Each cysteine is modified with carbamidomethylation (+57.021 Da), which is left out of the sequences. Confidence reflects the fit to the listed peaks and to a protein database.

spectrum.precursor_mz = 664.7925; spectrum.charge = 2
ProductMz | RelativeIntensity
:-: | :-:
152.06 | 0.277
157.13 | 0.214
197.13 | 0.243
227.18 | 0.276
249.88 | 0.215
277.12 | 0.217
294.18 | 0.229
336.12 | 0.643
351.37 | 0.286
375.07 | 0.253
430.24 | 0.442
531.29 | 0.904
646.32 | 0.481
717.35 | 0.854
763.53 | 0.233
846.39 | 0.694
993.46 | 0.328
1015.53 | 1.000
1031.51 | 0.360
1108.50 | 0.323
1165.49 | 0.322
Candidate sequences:
#1 YGDFEADTPTGR	0.99
Mods: none
Precursor error: +1.8 ppm
Intensity explained: 59%
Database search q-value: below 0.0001
Protein match: Transketolase (tkt, O67642)
Protein positions: 415-426
Species: Aquifex aeolicus
Precursor neutral mass: 1327.570 Da
Fragment assignments: 277.12 (internal FE); 336.12 (b3+); 430.24 (y4+); 531.29 (y5+); 646.32 (y6+); 717.35 (y7+); 846.39 (y8+); 993.46 (y9+); 1108.50 (y10+); 1165.49 (y11+)

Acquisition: The sample was obtained from Aquifex aeolicus. Shotgun proteomic profiling of the chemolithoautotrophic hyperthermophile Aquifex aeolicus grown on hydrogen, thiosulfate and CO2, to check which carbon fixation enzymes (reverse TCA cycle, putative Wood-Ljungdahl-like pathway) are produced. These two runs are duplicate total-protein extracts prepared with the S-Trap method; there is no experimental contrast. Sample details: strain: VF5; material: cells; medium: SME mineral medium with thiosulfate under H2/CO2; time: late exponential phase; extract: total protein extract (5% SDS), S-Trap digestion. Cleaved with trypsin. The peptide ions were fragmented by HCD; the mass spectrometer was Q Exactive.